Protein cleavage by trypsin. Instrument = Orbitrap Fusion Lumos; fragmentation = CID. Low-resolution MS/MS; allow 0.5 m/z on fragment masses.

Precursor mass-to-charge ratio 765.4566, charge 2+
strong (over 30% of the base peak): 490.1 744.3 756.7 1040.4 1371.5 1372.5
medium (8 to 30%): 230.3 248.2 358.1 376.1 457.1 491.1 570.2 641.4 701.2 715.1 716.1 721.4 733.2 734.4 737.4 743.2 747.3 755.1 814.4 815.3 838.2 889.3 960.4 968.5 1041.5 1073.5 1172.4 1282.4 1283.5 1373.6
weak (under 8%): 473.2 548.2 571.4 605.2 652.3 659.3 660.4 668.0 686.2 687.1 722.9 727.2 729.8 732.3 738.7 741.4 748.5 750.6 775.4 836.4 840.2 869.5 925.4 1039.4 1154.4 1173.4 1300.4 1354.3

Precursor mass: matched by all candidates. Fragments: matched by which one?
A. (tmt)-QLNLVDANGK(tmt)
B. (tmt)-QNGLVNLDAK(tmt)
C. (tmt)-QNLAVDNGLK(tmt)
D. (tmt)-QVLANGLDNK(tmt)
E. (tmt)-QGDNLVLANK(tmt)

Option D. Per candidate, the matched b and y ions number 6 for A, 6 for B, 9 for C, 16 for D and 6 for E.

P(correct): 99%
Fragment ions:
358.1 b1 or y1-H2O
376.1 y1
457.1 b2
473.2 y2-NH3
490.1 y2
491.1 y2 iso1
570.2 b3
605.2 y3
641.4 b4
701.2 y4-NH3
727.2 a5
737.4 b5-H2O
756.7 p-H2O++
775.4 y5
889.3 y6
925.4 b7
960.4 y7
1040.4 b8
1041.5 b8 iso1
1073.5 y8
1154.4 b9
1172.4 y9
1173.4 y9 iso1